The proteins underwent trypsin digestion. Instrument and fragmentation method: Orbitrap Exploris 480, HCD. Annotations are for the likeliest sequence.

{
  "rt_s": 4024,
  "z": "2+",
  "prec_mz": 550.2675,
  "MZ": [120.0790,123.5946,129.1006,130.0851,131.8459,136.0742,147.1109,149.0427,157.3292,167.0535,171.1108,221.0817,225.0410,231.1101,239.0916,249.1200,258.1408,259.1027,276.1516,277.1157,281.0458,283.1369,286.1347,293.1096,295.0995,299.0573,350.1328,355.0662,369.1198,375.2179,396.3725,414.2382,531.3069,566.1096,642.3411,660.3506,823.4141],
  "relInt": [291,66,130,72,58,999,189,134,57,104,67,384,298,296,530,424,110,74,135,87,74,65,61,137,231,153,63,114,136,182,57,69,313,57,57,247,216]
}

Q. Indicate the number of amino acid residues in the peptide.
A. Residue count: 9.

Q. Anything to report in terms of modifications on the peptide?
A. No modification to report.

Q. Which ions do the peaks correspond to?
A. y1 (147.1109), y2 (276.1516), y3 (375.2179), y5 (531.3069), y6 (660.3506), y7 (823.4141), b2 (277.1157), y1-H2O (129.1006), y1-NH3 (130.0851), y2-H2O (258.1408), y6-H2O (642.3411), b2-H2O (259.1027), a2 (249.1200), internal EGV (286.1347), internal YE (293.1096), internal YEG (350.1328), Imm-F (120.0790), Imm-Y (136.0742)

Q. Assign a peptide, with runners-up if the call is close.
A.
1. EFYEGVVEK 0.99

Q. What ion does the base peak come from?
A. The peak at m/z 136.0742 belongs to Imm-Y, i.e. the immonium ion of tyrosine.